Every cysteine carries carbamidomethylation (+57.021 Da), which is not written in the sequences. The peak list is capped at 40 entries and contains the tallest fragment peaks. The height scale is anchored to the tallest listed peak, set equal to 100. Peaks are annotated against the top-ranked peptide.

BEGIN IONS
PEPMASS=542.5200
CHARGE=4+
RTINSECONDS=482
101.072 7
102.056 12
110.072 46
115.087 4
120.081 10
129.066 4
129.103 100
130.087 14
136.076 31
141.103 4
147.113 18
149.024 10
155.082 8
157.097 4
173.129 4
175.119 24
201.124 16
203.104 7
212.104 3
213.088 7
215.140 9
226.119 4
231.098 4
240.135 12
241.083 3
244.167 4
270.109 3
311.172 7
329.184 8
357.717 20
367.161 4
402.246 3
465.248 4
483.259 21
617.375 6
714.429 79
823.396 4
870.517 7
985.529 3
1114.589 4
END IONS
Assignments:
175.119 → y1 +R
402.246 → y3 +VQ
617.375 → y5 +SK
714.429 → y6 +P
357.717 → y6^2
870.517 → y8 +GV
1114.589 → y10 +ED
329.184 → b3 +KEA
483.259 → b5 +PG
823.396 → b9
240.135 → b2-H2O
311.172 → b3-H2O
465.248 → b5-H2O
226.119 → int APG
270.109 → int GPN[+0.9840]
367.161 → int PGPN[+0.9840]
101.072 → imm. Q
102.056 → imm. E
Best hit: KEAPGPN[+0.9840]GATEEDGVPSKVQR
Confidence in the match: very high, 99%
Mass error: -2.0 ppm
Share of listed intensity explained: 42%
Bond coverage: 9 of 20
Order not fixed by the main ion series: K1-A3, P4-G5, P6-A9, T10-E11, E12-D13, G14-V15, S17-K18, V19-Q20

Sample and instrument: Origin (species): Homo sapiens. Sample conditions: material: primary fibroblasts; treatment: interleukin 1-beta; extract: cytoplasmic fraction; method: Q Exactive, data-dependent, label-free. The proteins had been digested by trypsin. Tandem mass spectra were obtained by HCD.